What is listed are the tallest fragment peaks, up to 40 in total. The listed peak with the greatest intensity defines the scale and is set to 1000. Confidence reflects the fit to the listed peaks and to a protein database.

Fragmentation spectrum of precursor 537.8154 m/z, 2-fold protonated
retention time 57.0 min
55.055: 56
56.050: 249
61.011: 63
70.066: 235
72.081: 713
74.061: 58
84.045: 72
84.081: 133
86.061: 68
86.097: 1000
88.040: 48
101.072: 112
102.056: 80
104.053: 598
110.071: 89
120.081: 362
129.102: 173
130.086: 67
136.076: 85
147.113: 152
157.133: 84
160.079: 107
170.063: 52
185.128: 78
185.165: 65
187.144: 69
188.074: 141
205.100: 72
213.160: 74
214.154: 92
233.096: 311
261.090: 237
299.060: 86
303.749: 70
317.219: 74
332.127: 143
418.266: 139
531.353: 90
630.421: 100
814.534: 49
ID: MEALVLTGLK, probability 0.99
Modifications: none
Elemental formula: C48H87N11O14S
Calculated monoisotopic mass: 1073.6155 Da
Error: +0.7 ppm
Intensity explained: 69%
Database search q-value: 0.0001
Precursor neutral mass: 1073.616 Da
Order not fixed by the main ion series: M1-E2, G8-L9
Explained peaks: imm. L/I = 86.097, imm. V = 72.081, imm. M = 104.053, a2 = 233.096, b2 = 261.090, y1-H2O = 129.102, y1 = 147.113, b3 = 332.127, y4 = 418.266, imm. K-NH3 = 84.081, y6 = 630.421, y5 = 531.353, int. AL-CO = 157.133, imm. E = 102.056, int. AL = 185.128, int. LV = 213.160, y3 = 317.219, imm. E-H2O = 84.045, y1-NH3 = 130.086, int. LV-CO = 185.165, imm. T = 74.061, y8 = 814.534

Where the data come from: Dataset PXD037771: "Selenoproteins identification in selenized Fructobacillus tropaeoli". The biological source of the sample is Fructobacillus tropaeoli. Sample conditions: strain: CRL 2034; material: cell-free extract; medium: MRSf; time: 24 h growth; extract: size-exclusion chromatography selenium peak fraction, trypsin digest. Peptides were generated by digestion with trypsin. MS2 spectra: HCD, acquired on Q Exactive HF.